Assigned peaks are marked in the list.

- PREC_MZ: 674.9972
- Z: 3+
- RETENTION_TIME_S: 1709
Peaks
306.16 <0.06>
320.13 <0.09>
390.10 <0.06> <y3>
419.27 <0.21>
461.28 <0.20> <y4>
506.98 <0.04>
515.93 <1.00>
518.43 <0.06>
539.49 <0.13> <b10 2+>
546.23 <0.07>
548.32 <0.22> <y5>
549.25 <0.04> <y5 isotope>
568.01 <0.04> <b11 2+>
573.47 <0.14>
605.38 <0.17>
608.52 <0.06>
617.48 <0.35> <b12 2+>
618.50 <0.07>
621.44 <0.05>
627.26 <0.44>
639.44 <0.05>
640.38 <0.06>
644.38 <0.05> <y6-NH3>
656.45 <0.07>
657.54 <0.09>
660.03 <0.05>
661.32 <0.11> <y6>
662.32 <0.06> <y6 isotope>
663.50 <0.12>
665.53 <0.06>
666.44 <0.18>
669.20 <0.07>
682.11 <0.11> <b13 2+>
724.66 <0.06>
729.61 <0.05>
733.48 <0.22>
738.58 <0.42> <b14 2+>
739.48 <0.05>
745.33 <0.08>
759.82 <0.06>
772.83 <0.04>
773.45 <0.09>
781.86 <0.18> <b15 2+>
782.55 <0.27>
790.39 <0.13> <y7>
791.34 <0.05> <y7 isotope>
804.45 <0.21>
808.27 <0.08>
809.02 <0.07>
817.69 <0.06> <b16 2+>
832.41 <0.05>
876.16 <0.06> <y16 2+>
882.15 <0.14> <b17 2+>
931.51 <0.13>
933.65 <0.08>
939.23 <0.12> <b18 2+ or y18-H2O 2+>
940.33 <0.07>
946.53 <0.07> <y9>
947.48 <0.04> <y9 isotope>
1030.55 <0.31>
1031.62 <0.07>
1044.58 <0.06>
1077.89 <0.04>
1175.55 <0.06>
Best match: KGSPTYGEWAGVELSAENK (almost certain)
Molecular formula: C89H135N23O31 | Monoisotopic mass: 2021.9694 Da | Measured neutral mass: 2021.970 Da | Order not shown by the fragments: K1-S3, P4-A10, N18-K19

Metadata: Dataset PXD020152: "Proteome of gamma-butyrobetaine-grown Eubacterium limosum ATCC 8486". The biological material was derived from Eubacterium limosum. The sample: strain: ATCC 8486; genome: CP019962.1; material: cells; treatment: gamma-butyrobetaine as growth substrate; dose: 50 mM; medium: defined anaerobic low salt medium. The protease here was trypsin. MS instrument: Orbitrap Fusion. Fragment masses are of low resolution, good to about 0.5 m/z.